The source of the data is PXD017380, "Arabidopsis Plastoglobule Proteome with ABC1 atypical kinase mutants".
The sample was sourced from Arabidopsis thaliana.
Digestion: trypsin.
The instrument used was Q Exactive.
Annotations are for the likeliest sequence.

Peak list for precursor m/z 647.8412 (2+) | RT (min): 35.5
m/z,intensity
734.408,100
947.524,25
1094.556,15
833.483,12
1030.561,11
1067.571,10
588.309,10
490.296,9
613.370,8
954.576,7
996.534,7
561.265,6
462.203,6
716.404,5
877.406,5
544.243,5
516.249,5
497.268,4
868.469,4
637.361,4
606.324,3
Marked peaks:
  462.203 b4
  490.296 y4
  544.243 b5-NH3
  561.265 b5
  588.309 internal PFTLE
  637.361 y5
  716.404 y6-H2O
  734.408 y6
  833.483 y7
  947.524 y8
  1030.561 y9-CH4SO
  1094.556 y9
Putative peptide: SLM[Oxidation]NVPFTLEK, probability 0.99
Chemical formula: C58H95N13O18S
Theoretical neutral mass: 1293.6639 Da
Mass error: +3.1 ppm
Matched intensity: 80%
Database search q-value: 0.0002
Residues whose order the peaks leave open: S1-L2, T8-K11